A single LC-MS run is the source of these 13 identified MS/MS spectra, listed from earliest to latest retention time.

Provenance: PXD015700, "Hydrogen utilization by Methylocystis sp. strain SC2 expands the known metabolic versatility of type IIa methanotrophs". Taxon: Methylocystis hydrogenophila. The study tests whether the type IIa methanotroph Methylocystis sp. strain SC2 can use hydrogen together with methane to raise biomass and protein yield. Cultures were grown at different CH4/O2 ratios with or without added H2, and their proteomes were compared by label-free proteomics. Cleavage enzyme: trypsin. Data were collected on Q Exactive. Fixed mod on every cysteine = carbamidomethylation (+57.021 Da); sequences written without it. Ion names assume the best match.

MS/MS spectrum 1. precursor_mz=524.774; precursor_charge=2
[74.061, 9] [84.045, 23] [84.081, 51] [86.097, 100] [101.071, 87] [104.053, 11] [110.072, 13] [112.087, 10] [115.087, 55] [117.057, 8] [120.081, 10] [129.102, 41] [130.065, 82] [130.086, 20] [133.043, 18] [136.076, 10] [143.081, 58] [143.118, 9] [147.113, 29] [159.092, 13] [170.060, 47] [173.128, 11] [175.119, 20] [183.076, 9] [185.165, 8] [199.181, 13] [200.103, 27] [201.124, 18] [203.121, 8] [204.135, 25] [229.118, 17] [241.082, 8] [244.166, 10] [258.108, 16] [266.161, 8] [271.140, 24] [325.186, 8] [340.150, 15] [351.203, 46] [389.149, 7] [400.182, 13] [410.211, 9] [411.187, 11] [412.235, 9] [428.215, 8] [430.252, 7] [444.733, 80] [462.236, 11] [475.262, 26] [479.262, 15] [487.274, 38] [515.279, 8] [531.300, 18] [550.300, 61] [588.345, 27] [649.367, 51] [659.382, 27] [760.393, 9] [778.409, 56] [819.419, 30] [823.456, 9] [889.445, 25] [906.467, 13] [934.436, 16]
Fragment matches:
m/z 147.113: y1
m/z 204.135: y2
m/z 351.203: y3
m/z 479.262: y4
m/z 550.300: y5
m/z 649.367: y6
m/z 325.186: y6^2
m/z 778.409: y7
m/z 906.467: y8
m/z 143.081: b2
m/z 271.140: b3
m/z 400.182: b4
m/z 129.102: y1-18
m/z 130.086: y1-17
m/z 462.236: y4-17
m/z 760.393: y7-18
m/z 889.445: y8-17
m/z 444.733: y8-18^2
m/z 115.087: a2
m/z 428.215: int. AQEV
m/z 84.045: Imm-E-18
m/z 84.081: Imm-K-17
m/z 101.071: Imm-Q
m/z 120.081: Imm-F
First choice: AAQEVAQFGK (0.99)
Mods: none | Molecular formula: C46H73N13O15

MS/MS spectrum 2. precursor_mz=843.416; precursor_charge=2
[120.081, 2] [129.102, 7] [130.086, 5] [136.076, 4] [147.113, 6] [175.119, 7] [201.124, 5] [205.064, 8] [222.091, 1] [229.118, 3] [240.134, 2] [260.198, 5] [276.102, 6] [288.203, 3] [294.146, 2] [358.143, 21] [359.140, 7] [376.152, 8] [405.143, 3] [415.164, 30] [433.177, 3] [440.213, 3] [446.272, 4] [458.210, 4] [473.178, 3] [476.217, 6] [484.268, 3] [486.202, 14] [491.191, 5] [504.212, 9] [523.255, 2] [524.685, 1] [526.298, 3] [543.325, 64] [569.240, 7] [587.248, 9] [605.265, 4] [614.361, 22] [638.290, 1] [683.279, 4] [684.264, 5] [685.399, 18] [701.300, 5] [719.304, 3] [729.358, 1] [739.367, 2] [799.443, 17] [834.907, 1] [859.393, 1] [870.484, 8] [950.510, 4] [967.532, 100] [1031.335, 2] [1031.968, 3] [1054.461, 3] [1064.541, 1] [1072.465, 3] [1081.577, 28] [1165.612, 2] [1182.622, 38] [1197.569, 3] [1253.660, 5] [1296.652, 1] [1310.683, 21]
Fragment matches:
m/z 175.119: y1
m/z 288.203: y2
m/z 446.272: y4
m/z 543.325: y5
m/z 614.361: y6
m/z 685.399: y7
m/z 799.443: y8
m/z 870.484: y9
m/z 967.532: y10
m/z 484.268: y10^2
m/z 1081.577: y11
m/z 1182.622: y12
m/z 1253.660: y13
m/z 1310.683: y14
m/z 729.358: y15^2
m/z 229.118: b2
m/z 376.152: b3
m/z 433.177: b4
m/z 504.212: b5
m/z 605.265: b6
m/z 719.304: b7
m/z 1072.465: b11
m/z 526.298: y5-17
m/z 950.510: y10-17
m/z 1064.541: y11-17
m/z 358.143: b3-18
m/z 415.164: b4-18
m/z 440.213: b5-64
m/z 486.202: b5-18
m/z 587.248: b6-18
m/z 1054.461: b11-18
m/z 201.124: a2
m/z 476.217: a5
m/z 834.907: precursor-17^2
m/z 205.064: int. M[Oxidation]G
m/z 240.134: int. AAP
m/z 276.102: int. M[Oxidation]GA
First choice: EVM[Oxidation]GATNPANAAPGTIR (0.99)
Mods: oxidation on M3 | Molecular formula: C69H116N22O25S

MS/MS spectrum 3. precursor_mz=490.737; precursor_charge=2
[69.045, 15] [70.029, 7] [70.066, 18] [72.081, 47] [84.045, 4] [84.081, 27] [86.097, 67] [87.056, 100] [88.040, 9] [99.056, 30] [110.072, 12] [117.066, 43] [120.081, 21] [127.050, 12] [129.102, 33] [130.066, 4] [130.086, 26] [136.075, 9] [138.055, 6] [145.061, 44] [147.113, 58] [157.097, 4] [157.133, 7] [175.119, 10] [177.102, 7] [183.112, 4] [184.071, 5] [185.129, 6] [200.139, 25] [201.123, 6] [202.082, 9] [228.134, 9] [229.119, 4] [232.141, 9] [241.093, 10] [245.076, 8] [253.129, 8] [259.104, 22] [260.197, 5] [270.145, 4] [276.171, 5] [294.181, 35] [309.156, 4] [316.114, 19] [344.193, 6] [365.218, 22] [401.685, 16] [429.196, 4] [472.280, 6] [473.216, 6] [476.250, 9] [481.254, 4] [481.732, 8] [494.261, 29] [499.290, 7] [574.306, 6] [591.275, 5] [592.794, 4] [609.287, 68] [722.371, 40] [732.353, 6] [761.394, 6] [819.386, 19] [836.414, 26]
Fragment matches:
m/z 147.113: y1
m/z 294.181: y2
m/z 365.218: y3
m/z 494.261: y4
m/z 609.287: y5
m/z 722.371: y6
m/z 836.414: y7
m/z 145.061: b2
m/z 259.104: b3
m/z 129.102: y1-18
m/z 130.086: y1-17
m/z 276.171: y2-18
m/z 476.250: y4-18
m/z 591.275: y5-18
m/z 819.386: y7-17
m/z 127.050: b2-18
m/z 241.093: b3-18
m/z 117.066: a2
m/z 481.732: precursor-18^2
m/z 184.071: int. SN-18
m/z 200.139: int. NL-28
m/z 201.123: int. LD-28
m/z 202.082: int. SN
m/z 228.134: int. NL
m/z 229.119: int. LD
m/z 245.076: int. DE
m/z 316.114: int. DEA
m/z 429.196: int. LDEA
m/z 84.045: Imm-E-18
m/z 84.081: Imm-K-17
m/z 86.097: Imm-L/I
m/z 87.056: Imm-N
m/z 88.040: Imm-D
m/z 120.081: Imm-F
First choice: GSNLDEAFK (0.99)
Mods: none | Molecular formula: C42H65N11O16

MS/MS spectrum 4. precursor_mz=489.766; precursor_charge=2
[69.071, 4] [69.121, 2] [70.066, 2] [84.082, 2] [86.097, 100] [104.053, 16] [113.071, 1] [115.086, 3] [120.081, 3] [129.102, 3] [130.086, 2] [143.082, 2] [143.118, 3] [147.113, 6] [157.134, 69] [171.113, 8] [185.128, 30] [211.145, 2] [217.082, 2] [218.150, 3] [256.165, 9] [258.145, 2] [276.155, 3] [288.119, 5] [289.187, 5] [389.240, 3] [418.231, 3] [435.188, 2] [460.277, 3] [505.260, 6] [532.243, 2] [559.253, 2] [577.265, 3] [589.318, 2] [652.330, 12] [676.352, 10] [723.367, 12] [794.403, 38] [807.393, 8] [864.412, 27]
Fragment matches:
m/z 147.113: y1
m/z 218.150: y2
m/z 289.187: y3
m/z 418.231: y4
m/z 505.260: y5
m/z 652.330: y6
m/z 723.367: y7
m/z 794.403: y8
m/z 185.128: b2
m/z 256.165: b3
m/z 129.102: y1-18
m/z 130.086: y1-17
m/z 157.134: a2
m/z 115.086: int. AA-28
m/z 143.082: int. AA
m/z 217.082: int. SE
m/z 288.119: int. SEA
m/z 435.188: int. AFSE
m/z 84.082: Imm-K-17
m/z 86.097: Imm-L/I
m/z 120.081: Imm-F
First choice: AIAAFSEAAK (0.99)
Mods: none | Molecular formula: C44H71N11O14
Further peaks fit a co-eluting peptide: IGMSEALEK, 2+, precursor 489.25. Ions: b2 171.113, y2 276.155, y3 389.240, y4 460.277, y5 589.318, y6 676.352, y7 807.393, y8 864.412

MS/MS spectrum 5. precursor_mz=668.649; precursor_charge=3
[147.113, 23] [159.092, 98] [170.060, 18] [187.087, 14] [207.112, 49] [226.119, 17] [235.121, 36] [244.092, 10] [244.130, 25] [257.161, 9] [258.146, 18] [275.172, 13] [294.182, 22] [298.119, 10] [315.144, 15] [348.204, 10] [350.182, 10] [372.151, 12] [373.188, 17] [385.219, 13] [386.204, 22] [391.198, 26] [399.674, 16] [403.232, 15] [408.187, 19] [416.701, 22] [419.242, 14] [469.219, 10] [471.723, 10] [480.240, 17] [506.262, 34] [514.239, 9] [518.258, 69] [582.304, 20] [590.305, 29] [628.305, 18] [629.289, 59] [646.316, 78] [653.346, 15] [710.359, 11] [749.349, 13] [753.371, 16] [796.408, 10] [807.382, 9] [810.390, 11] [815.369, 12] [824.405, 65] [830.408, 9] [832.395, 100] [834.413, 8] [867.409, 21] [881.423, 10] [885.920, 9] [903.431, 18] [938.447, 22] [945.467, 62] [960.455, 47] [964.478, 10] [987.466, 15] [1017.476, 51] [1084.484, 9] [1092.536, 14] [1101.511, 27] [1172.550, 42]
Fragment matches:
m/z 147.113: y1
m/z 275.172: y2
m/z 403.232: y3
m/z 518.258: y4
m/z 646.316: y5
m/z 832.395: y6
m/z 416.701: y6^2
m/z 903.431: y7
m/z 960.455: y8
m/z 1017.476: y9
m/z 469.219: b4
m/z 582.304: b5
m/z 653.346: b6
m/z 710.359: b7
m/z 824.405: b8
m/z 987.466: b9
m/z 1101.511: b11
m/z 1172.550: b12
m/z 257.161: y2-18
m/z 258.146: y2-17
m/z 385.219: y3-18
m/z 386.204: y3-17
m/z 628.305: y5-18
m/z 629.289: y5-17
m/z 815.369: y6-17
m/z 408.187: y6-17^2
m/z 471.723: y8-18^2
m/z 807.382: b8-17
m/z 514.239: b10-17^2
m/z 1084.484: b11-17
m/z 207.112: a2
m/z 796.408: a8
m/z 235.121: int. PH
m/z 244.092: int. QD
m/z 315.144: int. WQ
m/z 348.204: int. PHL
m/z 372.151: int. QDQ
m/z 419.242: int. PHLA
m/z 590.305: int. PHLAGN
m/z 159.092: Imm-W
First choice: AYPHLAGNYGGAWQDQQK (0.99)
Mods: none | Molecular formula: C90H126N26O27

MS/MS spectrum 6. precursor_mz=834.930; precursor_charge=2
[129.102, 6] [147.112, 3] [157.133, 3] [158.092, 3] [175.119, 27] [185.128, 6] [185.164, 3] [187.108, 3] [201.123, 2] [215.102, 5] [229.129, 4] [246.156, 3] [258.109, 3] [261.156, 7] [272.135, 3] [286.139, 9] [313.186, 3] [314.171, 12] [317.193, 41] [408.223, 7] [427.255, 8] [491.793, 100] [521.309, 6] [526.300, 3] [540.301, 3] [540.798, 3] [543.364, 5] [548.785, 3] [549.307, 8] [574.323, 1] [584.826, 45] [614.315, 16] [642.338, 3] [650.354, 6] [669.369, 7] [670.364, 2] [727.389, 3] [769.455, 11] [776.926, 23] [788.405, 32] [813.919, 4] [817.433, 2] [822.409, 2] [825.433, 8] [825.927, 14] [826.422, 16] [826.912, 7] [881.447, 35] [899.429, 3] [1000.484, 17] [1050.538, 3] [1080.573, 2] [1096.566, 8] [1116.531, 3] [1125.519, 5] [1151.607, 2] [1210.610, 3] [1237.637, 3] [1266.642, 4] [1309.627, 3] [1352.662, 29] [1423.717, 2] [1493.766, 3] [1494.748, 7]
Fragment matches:
m/z 175.119: y1
m/z 246.156: y2
m/z 317.193: y3
m/z 788.405: y7
m/z 1000.484: y9
m/z 614.315: y11^2
m/z 185.128: b2
m/z 313.186: b3
m/z 669.369: b6
m/z 881.447: b8
m/z 1237.637: b11
m/z 1352.662: b12
m/z 1494.748: b14
m/z 158.092: y1-17
m/z 229.129: y2-17
m/z 157.133: a2
m/z 825.927: precursor-18^2
m/z 826.422: precursor-17^2
m/z 258.109: int. QE
First choice: LAQEARPDGWLDAAR (0.90)
Mods: none | Molecular formula: C72H113N23O23 | Source protein: Arginine biosynthesis bifunctional protein ArgJ (argJ, A0ABX6EEW3)

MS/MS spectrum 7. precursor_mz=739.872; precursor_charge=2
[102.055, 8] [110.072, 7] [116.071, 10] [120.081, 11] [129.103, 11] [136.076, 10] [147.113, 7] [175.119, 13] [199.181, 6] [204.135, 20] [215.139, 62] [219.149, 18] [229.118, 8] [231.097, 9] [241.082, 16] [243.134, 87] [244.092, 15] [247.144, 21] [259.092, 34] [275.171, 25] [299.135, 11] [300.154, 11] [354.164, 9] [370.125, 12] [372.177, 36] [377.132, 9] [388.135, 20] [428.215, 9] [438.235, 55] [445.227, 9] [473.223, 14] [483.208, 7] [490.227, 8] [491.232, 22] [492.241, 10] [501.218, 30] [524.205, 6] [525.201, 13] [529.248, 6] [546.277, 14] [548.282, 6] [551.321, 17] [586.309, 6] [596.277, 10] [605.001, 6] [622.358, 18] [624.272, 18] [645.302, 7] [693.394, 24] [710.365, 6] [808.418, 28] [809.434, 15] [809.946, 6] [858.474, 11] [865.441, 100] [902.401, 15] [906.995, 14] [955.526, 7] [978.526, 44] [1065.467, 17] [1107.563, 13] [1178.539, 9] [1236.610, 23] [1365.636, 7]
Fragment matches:
m/z 147.113: y1
m/z 204.135: y2
m/z 275.171: y3
m/z 438.235: y4
m/z 551.321: y5
m/z 622.358: y6
m/z 693.394: y7
m/z 808.418: y8
m/z 865.441: y9
m/z 978.526: y10
m/z 1107.563: y11
m/z 1236.610: y12
m/z 243.134: b2
m/z 372.177: b3
m/z 501.218: b4
m/z 129.103: y1-18
m/z 354.164: b3-18
m/z 483.208: b4-18
m/z 215.139: a2
m/z 473.223: a4
m/z 231.097: int. EE-28
m/z 241.082: int. EE-18
m/z 244.092: int. GDA
m/z 259.092: int. EE
m/z 300.154: int. ELG
m/z 370.125: int. EEE-18
m/z 388.135: int. EEE
m/z 102.055: Imm-E
m/z 136.076: Imm-Y
First choice: IEEELGDAAIYAGK (0.99)
Mods: none | Molecular formula: C65H103N15O24 | Source protein: Enolase (eno, A0A3G8M187)

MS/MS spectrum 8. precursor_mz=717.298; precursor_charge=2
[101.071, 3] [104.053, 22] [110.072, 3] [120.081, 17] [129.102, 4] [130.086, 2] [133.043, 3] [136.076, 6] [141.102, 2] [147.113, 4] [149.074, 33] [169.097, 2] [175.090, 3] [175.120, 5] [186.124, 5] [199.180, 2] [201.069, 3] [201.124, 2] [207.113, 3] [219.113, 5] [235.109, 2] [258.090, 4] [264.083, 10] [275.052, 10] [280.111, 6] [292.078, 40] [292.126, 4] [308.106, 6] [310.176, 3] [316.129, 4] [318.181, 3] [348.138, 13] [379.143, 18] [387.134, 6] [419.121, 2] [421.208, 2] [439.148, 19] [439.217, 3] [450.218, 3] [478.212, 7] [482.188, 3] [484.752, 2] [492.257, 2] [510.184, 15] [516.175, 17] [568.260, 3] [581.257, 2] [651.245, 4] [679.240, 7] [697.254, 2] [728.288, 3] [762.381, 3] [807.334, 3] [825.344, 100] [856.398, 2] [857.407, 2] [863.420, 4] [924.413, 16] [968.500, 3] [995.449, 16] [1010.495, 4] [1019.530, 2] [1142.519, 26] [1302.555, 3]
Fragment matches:
m/z 147.113: y1
m/z 310.176: y2
m/z 439.217: y3
m/z 568.260: y4
m/z 728.288: y5
m/z 825.344: y6
m/z 924.413: y7
m/z 995.449: y8
m/z 1142.519: y9
m/z 1302.555: y10
m/z 292.078: b2
m/z 439.148: b3
m/z 510.184: b4
m/z 129.102: y1-18
m/z 130.086: y1-17
m/z 421.208: y3-18
m/z 807.334: y6-18
m/z 264.083: a2
m/z 482.188: a4
m/z 219.113: int. FA
m/z 258.090: int. PC
m/z 280.111: int. CF-28
m/z 308.106: int. CF
m/z 318.181: int. FAV
m/z 379.143: int. CFA
m/z 387.134: int. PCE
m/z 419.121: int. CEE
m/z 478.212: int. CFAV
m/z 516.175: int. PCEE
m/z 679.240: int. PCEEY
m/z 104.053: Imm-M
m/z 120.081: Imm-F
m/z 133.043: Imm-C(cam)
m/z 136.076: Imm-Y
First choice: MCFAVPCEEYK (0.99)
Mods: only the fixed ones | Molecular formula: C62H92N14O19S3

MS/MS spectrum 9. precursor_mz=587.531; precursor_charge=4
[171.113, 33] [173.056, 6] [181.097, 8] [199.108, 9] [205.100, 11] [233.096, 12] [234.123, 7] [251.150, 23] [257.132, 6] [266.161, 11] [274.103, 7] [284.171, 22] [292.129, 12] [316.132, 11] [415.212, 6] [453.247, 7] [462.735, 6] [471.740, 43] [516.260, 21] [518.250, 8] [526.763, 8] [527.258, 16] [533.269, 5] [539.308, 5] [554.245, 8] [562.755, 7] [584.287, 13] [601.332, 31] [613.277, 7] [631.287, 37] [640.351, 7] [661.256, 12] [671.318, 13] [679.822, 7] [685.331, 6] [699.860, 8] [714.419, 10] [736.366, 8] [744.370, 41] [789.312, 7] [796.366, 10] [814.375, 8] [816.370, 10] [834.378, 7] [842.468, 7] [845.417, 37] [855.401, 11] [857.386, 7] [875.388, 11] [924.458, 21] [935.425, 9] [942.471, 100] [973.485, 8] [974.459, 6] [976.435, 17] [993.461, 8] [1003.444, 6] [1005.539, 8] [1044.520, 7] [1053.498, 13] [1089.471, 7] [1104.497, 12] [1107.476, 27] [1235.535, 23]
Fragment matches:
m/z 284.171: y2
m/z 415.212: y3
m/z 516.260: y4
m/z 631.287: y5
m/z 744.370: y6
m/z 845.417: y7
m/z 942.471: y8
m/z 471.740: y8^2
m/z 171.113: b2
m/z 266.161: y2-18
m/z 613.277: y5-18
m/z 924.458: y8-18
m/z 462.735: y8-18^2
m/z 1053.498: y9-17
m/z 526.763: y9-18^2
m/z 527.258: y9-17^2
m/z 857.386: y15-17^2
m/z 173.056: int. GD
m/z 181.097: int. PT-18
m/z 199.108: int. PT
m/z 205.100: int. MT-28
m/z 233.096: int. MT
m/z 251.150: int. IH
m/z 274.103: int. TGD
m/z 453.247: int. TTIH
First choice: GIMTTIHSYTGDQPTLDTMHK (0.90)
Mods: none | Molecular formula: C100H159N27O34S2 | Source protein: Glyceraldehyde-3-phosphate dehydrogenase (gap, A0ABX6ELL7)

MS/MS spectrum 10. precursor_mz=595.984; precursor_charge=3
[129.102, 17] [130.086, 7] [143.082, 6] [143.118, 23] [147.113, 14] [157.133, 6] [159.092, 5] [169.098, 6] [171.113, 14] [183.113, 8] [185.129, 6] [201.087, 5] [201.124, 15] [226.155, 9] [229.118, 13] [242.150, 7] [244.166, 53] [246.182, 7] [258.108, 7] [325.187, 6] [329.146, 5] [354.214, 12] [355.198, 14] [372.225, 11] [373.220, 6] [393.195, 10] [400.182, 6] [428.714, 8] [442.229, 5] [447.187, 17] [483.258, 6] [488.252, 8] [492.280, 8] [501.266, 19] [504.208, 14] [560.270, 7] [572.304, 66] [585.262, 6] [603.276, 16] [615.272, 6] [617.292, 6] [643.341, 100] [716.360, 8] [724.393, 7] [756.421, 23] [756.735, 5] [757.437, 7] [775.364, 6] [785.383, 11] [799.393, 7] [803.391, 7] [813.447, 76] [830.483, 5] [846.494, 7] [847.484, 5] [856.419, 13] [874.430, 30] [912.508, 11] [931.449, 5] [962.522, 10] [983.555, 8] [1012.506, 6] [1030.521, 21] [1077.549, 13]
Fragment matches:
m/z 147.113: y1
m/z 244.166: y2
m/z 372.225: y3
m/z 501.266: y4
m/z 572.304: y5
m/z 643.341: y6
m/z 756.421: y7
m/z 813.447: y8
m/z 912.508: y9
m/z 983.555: y10
m/z 492.280: y10^2
m/z 325.187: b4
m/z 488.252: b5
m/z 603.276: b6
m/z 716.360: b7
m/z 803.391: b8
m/z 874.430: b9
m/z 1030.521: b11
m/z 130.086: y1-17
m/z 354.214: y3-18
m/z 355.198: y3-17
m/z 483.258: y4-18
m/z 585.262: b6-18
m/z 785.383: b8-18
m/z 856.419: b9-18
m/z 1012.506: b11-18
m/z 129.102: a2
m/z 226.155: a3
m/z 143.082: int. AA
m/z 143.118: int. AV-28
m/z 157.133: int. LA-28
m/z 169.098: int. PA
m/z 171.113: int. AV
m/z 183.113: int. IS-18
m/z 185.129: int. LA
m/z 201.087: int. AE
m/z 201.124: int. IS
m/z 229.118: int. DI
m/z 242.150: int. GLA
m/z 258.108: int. EQ
m/z 329.146: int. AEQ
m/z 400.182: int. AAEQ
m/z 447.187: int. PAYD
m/z 560.270: int. PAYDI
First choice: VGPAYDISAVGLAAEQPK (0.99)
Mods: none | Molecular formula: C80H128N20O26 | Source protein: Cytochrome c domain-containing protein (F7D13_10705, A0ABX6EJY8)

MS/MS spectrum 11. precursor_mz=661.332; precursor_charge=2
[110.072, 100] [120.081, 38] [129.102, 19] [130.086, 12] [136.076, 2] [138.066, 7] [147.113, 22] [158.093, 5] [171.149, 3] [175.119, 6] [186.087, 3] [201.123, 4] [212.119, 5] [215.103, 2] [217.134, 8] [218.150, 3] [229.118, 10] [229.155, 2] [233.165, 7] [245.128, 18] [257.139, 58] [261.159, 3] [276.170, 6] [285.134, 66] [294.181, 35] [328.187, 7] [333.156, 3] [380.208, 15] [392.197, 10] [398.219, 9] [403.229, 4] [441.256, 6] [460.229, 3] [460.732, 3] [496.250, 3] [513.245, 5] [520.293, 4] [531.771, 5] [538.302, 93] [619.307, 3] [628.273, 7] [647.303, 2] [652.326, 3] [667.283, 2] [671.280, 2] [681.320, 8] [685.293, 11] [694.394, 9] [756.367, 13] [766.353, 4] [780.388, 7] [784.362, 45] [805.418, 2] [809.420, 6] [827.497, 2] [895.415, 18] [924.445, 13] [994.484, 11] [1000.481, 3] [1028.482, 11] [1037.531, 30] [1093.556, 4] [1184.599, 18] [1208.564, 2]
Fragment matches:
m/z 175.119: y1
m/z 403.229: y3
m/z 681.320: y5
m/z 780.388: y6
m/z 895.415: y7
m/z 994.484: y8
m/z 1093.556: y9
m/z 229.118: b2
m/z 328.187: b3
m/z 158.093: y1-17
m/z 201.123: a2
m/z 652.326: precursor-18^2
m/z 136.076: Imm-Y
First choice: LDVVDVYDLDR (0.90)
Mods: none | Molecular formula: C58H92N14O21

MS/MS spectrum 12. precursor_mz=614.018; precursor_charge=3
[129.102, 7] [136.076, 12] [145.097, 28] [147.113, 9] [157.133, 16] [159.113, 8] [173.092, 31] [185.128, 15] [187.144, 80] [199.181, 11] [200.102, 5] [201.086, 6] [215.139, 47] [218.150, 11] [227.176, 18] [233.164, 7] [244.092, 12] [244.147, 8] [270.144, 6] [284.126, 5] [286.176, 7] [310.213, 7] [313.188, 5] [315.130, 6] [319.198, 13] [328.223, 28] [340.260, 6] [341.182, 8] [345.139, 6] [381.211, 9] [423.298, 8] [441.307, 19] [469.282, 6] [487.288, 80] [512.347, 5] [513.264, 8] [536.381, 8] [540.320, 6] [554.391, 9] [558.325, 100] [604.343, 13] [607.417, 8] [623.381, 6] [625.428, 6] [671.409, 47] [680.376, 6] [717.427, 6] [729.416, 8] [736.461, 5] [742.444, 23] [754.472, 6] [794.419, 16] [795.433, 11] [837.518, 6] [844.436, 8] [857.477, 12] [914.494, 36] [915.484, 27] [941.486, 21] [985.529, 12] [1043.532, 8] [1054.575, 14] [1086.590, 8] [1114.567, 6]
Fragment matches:
m/z 147.113: y1
m/z 218.150: y2
m/z 319.198: y3
m/z 487.288: y5
m/z 244.147: y5^2
m/z 558.325: y6
m/z 671.409: y7
m/z 742.444: y8
m/z 857.477: y9
m/z 914.494: y10
m/z 985.529: y11
m/z 215.139: b2
m/z 328.223: b3
m/z 441.307: b4
m/z 554.391: b5
m/z 625.428: b6
m/z 754.472: b7
m/z 129.102: y1-18
m/z 469.282: y5-18
m/z 310.213: b3-18
m/z 423.298: b4-18
m/z 536.381: b5-18
m/z 607.417: b6-18
m/z 736.461: b7-18
m/z 187.144: a2
m/z 145.097: int. TA-28
m/z 157.133: int. LA-28
m/z 173.092: int. TA
m/z 185.128: int. LA
m/z 199.181: int. IL-28
m/z 201.086: int. AE
m/z 227.176: int. IL
m/z 244.092: int. AGD
m/z 270.144: int. PAT
m/z 315.130: int. AGDA
m/z 340.260: int. ILL
m/z 341.182: int. APAT
m/z 345.139: int. TAGD
First choice: TILLLAETAGDAIAPATAK (0.99)
Mods: none | Molecular formula: C82H142N20O27

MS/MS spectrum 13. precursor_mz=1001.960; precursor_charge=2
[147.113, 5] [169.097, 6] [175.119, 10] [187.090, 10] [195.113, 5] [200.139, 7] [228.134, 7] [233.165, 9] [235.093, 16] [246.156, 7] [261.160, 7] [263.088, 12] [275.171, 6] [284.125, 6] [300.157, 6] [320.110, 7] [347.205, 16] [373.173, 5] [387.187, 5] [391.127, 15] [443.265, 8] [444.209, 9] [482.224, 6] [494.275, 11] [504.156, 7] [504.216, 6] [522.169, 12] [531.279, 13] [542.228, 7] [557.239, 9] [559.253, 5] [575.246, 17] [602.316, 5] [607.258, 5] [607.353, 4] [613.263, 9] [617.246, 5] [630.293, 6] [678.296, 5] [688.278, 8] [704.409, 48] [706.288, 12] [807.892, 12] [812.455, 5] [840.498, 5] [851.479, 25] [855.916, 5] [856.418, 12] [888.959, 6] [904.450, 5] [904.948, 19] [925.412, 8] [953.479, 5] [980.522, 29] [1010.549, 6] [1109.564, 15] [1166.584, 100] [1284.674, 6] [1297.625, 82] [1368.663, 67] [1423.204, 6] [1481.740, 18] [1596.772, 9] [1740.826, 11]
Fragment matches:
m/z 175.119: y1
m/z 246.156: y2
m/z 347.205: y3
m/z 494.275: y4
m/z 607.353: y5
m/z 704.409: y6
m/z 851.479: y7
m/z 980.522: y8
m/z 1109.564: y9
m/z 1166.584: y10
m/z 1297.625: y11
m/z 1368.663: y12
m/z 1481.740: y13
m/z 1596.772: y14
m/z 1740.826: y16
m/z 263.088: b2
m/z 320.110: b3
m/z 522.169: b5
m/z 706.288: b7
m/z 504.156: b5-18
m/z 617.246: b6-18
m/z 688.278: b7-18
m/z 235.093: a2
m/z 678.296: a7
m/z 233.165: int. LF-28
m/z 261.160: int. LF
m/z 300.157: int. DLA
m/z 373.173: int. GSDL
m/z 387.187: int. SDLA
m/z 391.127: int. MGSD
First choice: MMGSDLAMGEEFPLFTAR (0.99)
Mods: none | Molecular formula: C87H135N21O27S3 | Source protein: Multicopper oxidase CueO (F7D13_13260, A0ABX6EJG3)